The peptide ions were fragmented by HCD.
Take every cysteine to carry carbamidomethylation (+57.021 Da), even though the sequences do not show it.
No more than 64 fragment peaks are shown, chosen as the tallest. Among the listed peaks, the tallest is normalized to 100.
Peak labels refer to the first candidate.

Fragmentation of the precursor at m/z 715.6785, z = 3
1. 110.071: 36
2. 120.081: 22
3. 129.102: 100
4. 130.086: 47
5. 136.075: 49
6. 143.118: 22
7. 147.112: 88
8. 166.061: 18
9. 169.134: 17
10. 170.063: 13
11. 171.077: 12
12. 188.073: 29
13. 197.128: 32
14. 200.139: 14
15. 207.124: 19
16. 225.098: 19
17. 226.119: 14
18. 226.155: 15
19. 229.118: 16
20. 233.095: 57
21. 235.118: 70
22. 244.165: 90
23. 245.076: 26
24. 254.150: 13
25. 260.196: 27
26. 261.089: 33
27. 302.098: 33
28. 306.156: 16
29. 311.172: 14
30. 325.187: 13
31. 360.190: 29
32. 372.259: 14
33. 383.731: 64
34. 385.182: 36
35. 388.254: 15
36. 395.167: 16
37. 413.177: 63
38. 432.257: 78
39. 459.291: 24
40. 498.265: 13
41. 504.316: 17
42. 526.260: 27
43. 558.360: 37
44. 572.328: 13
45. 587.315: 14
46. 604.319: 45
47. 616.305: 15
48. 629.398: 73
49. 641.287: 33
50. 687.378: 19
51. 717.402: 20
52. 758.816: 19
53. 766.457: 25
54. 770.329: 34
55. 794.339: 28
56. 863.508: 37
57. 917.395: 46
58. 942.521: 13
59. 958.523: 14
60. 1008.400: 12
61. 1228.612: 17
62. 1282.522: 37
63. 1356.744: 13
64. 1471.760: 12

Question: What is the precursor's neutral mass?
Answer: 2144.014 Da, found by subtracting 1.00728 from the m/z and multiplying the difference by 3.

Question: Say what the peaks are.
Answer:
129.10: y1-H2O
147.11: y1
432.26: y9++
629.40: y7
235.12: int(PH)
383.73: y8++
413.18: b4
136.08: Y immonium
130.09: y1-NH3
917.40: b8
558.36: y6
1282.52: b11
863.51: y9
110.07: H immonium
385.18: a4
770.33: b7
641.29: b6
794.34: b14++
260.20: y2
526.26: b5
245.08: int(DE)
766.46: y8
459.29: y5
120.08: F immonium
207.12: int(PH-CO)
758.82: b13++
225.10: int(SH)
395.17: b4-H2O
306.16: int(PHA)
229.12: int(LD)
388.25: y4
498.27: a5
171.08: b2-H2O

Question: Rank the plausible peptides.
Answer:
1. STSHLDEFYSDPHAVAGALK	almost certain

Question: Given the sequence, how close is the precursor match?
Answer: The calculated m/z equals 715.6798; accordingly, the error equals -1.8 ppm.